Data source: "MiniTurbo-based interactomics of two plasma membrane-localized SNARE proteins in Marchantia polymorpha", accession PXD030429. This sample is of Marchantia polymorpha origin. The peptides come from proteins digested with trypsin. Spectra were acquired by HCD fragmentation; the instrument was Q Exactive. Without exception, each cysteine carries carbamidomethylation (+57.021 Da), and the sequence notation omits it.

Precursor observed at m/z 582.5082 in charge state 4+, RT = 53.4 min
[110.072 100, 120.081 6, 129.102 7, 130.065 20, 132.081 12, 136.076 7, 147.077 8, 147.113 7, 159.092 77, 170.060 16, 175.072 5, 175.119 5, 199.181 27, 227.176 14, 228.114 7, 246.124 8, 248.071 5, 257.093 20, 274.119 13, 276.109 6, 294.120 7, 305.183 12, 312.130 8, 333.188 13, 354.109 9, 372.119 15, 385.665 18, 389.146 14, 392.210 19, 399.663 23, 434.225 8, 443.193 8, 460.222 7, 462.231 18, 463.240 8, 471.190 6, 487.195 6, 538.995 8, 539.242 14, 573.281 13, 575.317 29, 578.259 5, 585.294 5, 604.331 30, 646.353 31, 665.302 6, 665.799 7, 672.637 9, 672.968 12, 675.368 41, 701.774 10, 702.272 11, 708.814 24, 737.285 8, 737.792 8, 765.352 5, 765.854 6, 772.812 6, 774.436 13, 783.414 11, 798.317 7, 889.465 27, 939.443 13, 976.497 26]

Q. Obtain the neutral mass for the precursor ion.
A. Neutral mass = 4 × (m/z − 1.00728) = 2326.004 Da.

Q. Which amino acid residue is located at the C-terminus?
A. Arginine, R.

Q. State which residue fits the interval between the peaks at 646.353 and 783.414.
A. The distance between the peaks is 137.061, which fits the residue mass of histidine (H), 137.059.

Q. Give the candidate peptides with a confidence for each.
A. SSHFSDHLSCEDAAHAIETGR
How sure: 99%

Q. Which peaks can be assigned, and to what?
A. H immonium (110.072), F immonium (120.081), a(2) (147.077), b(2) (175.072), y(1) (175.119), b(3)-H2O (294.120), b(3) (312.130), y(3) (333.188), y(7)^2 (392.210), b(7)^2 (399.663), y(4) (462.231), int. HFSD (487.195), y(19)^4 (538.995), y(19)^4 13C (539.242), y(5) (575.317), y(6) (646.353), y(12)^2 (665.302), y(12)^2 13C (665.799), y(18)^3 (672.637), y(18)^3 13C (672.968), b(12)^2 (701.774), b(12)^2 13C (702.272), y(13)^2 (708.814), b(13)^2 (737.285), b(13)^2 13C (737.792), y(14)^2 (765.352), y(14)^2 13C (765.854), b(14)^2 (772.812), y(7) (783.414), b(7) (798.317)
Another precursor seems to contribute: WSDVAGLESAK, 2+, precursor 581.79. Ions: y(1) (147.113), b(2) (274.119), y(3) (305.183), b(3) (389.146), y(4) (434.225), y(6) (604.331), y(7) (675.368), y(8) (774.436), y(9) (889.465), y(10) (976.497)